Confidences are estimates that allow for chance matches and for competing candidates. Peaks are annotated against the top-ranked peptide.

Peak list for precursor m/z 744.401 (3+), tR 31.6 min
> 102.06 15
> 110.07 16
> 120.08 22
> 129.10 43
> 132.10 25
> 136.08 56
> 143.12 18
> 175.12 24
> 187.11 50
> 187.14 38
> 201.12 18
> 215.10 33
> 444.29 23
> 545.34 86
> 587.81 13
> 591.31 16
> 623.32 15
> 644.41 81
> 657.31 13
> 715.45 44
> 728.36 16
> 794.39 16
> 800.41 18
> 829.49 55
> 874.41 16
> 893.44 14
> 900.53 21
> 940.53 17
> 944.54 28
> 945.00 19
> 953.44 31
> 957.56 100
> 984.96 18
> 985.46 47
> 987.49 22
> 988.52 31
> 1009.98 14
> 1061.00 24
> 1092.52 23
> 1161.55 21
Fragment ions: {"102.06": "Imm-E", "110.07": "Imm-H", "175.12": "y1", "187.11": "a2", "201.12": "int IS", "215.10": "b2", "444.29": "y4", "545.34": "y5", "644.41": "y6", "657.31": "b6-H2O", "715.45": "y7", "794.39": "b16^2", "829.49": "y8", "874.41": "b8", "900.53": "y9", "940.53": "y10-NH3", "944.54": "y19^2", "957.56": "y10", "987.49": "b9", "1161.55": "b11"}
First choice: DVEPPHQAISSLGANAVTGLVR
How sure: 99%
Runners-up: -
Mods: none; Monoisotopic mass: 2230.1706 Da; Share of listed intensity explained: 58%; Bonds covered: 13 of 21; Source protein: Chemotaxis protein CheV (C3Y92_01070, A0A4P6HFS1); Observed mass: 2230.181 Da; Residues the ladder does not order: D1-V2, P4-A8, G19-V21

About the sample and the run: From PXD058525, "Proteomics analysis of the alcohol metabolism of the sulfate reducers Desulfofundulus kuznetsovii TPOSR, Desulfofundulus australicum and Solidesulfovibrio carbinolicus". Sample conditions: material: cells; genotype: wild type; treatment: electron donor: methanol; dose: 20 mM; medium: sulfate basal medium with cobalt and vitamin B12; time: mid-exponential phase. Proteolysis was carried out with trypsin. Instrument: Orbitrap Exploris 480; fragmentation: HCD.